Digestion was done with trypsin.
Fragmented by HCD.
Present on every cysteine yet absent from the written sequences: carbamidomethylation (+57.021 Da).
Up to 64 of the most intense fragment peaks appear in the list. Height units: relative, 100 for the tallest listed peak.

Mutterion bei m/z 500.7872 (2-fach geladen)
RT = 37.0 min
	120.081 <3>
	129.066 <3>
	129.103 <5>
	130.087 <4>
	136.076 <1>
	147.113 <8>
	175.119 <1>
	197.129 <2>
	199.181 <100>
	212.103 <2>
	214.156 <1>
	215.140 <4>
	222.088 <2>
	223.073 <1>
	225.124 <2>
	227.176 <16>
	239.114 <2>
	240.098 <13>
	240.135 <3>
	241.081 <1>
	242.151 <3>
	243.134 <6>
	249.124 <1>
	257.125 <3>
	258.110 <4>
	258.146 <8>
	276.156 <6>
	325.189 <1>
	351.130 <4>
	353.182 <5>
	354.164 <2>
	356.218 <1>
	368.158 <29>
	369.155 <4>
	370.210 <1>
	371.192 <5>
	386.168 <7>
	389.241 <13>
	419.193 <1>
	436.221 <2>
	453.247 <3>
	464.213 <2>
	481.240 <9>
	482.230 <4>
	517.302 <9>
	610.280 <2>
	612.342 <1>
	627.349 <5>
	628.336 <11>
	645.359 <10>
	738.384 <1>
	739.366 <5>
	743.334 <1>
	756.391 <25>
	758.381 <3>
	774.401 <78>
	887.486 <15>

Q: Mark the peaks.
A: y1 at 147.113, y2 at 276.156, y3 at 389.241, y4 at 517.302, y5 at 645.359, y6 at 774.401, y7 at 887.486, b2 at 227.176, b3 at 356.218, b5 at 612.342, y1-H2O at 129.103, y1-NH3 at 130.087, y2-H2O at 258.146, y5-H2O at 627.349, y5-NH3 at 628.336, y6-H2O at 756.391, a2 at 199.181, QL-CO internal at 214.156, IQ(deam)-CO internal at 215.140, QL internal at 242.151, IQ(deam) internal at 243.134, QQ internal at 257.125, Q(deam)Q internal at 258.110, QQL internal at 370.210, IQ(deam)Q internal at 371.192, Q(deam)QQ internal at 386.168

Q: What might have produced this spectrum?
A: LIQ(deam)QQLEK
Assignment confidence: firm, 99%
Next best: -

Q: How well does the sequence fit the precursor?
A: Error in ppm: -0.2 (calculated m/z 500.7873).

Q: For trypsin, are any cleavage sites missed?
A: No site was missed.

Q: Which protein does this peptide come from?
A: Signal recognition particle receptor subunit beta (SRPRB, Q9Y5M8), residues 192 to 199.

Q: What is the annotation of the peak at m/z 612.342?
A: m/z 612.342, ion b5, the first 5 residues (LIQQQ), charge 1+.